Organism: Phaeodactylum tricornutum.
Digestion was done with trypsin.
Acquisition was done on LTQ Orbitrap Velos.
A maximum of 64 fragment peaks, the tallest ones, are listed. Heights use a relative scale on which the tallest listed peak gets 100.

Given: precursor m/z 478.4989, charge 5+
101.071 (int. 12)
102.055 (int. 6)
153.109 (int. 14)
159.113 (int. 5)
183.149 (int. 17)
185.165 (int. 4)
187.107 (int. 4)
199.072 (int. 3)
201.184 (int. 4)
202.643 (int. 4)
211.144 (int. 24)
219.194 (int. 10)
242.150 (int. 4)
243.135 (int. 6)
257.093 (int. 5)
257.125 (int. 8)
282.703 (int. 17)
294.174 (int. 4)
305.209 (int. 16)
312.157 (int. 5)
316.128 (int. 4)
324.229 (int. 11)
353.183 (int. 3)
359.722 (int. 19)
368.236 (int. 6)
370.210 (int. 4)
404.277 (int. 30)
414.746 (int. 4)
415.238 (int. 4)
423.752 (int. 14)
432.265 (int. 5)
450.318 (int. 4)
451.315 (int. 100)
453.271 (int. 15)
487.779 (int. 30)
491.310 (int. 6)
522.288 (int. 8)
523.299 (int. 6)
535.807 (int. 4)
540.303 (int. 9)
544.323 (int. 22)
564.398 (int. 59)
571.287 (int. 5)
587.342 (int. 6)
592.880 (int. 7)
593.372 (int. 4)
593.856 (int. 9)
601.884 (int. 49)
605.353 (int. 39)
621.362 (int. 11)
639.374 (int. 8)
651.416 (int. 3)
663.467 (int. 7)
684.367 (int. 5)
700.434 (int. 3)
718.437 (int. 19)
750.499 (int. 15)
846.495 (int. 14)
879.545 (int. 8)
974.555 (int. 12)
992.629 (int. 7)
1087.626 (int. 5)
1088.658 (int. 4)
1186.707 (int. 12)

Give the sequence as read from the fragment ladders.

The precursor, m/z 478.4989 with charge state 5+, has neutral mass 2387.458 Da.

y ladder (C-terminus first), start = water + proton (19.018):
y1 451.315: +432.297 = K(+304.21)
y2 564.398: +113.083 = L/I
y3 663.467: +99.069 = V
y4 750.499: +87.032 = S
y5 879.545: +129.046 = E
y6 992.629: +113.084 = L/I
Final y -> MH+: 1395.84 = unidentified residues

b ions in order from the N-terminus, measured from a proton (1.007):
b1 404.277: +403.270 = V with the terminal +304.21
b2 491.310: +87.033 = S
b3 605.353: +114.043 = N
b4 718.437: +113.084 = L/I
b5 846.495: +128.058 = Q
b6 974.555: +128.060 = Q
b7 1087.626: +113.071 = L/I
b8 1186.707: +99.081 = V

Joining the ladders at b 1186.707 and y 992.629: 210.14 = maybe L/I + P; order not shown

Sequence with mass gaps: (itraq8)-VSNLQQLV[gap 210.14]LESVLK(itraq8). Read L as L or I.

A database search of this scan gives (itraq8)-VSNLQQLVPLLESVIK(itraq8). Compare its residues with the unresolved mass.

Gap 210.14 -> PL (210.137)
Its calculated mass is 2387.461 Da, and the precursor gives 2387.458.

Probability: 99%
Peak assignments: 101.07 (imm. Q); 102.06 (imm. E); 159.11 (int. SV-CO); 183.15 (int. PL-CO); 187.11 (int. SV); 211.14 (int. PL); 242.15 (int. LQ); 243.14 (int. LE); 257.13 (int. QQ); 282.70 (y2²⁺); 305.21 (intact tag); 324.23 (int. PLL); 404.28 (b1); 451.32 (y1); 453.27 (int. PLLE); 491.31 (b2); 540.30 (int. PLLES); 564.40 (y2); 587.34 (b3-H2O); 592.88 (y8-H2O²⁺); 593.37 (y8-NH3²⁺); 601.88 (y8²⁺); 605.35 (b3); 651.42 (y9²⁺); 663.47 (y3); 700.43 (b4-H2O); 718.44 (b4); 750.50 (y4); 846.50 (b5); 879.55 (y5); 974.56 (b6); 992.63 (y6); 1087.63 (b7); 1186.71 (b8)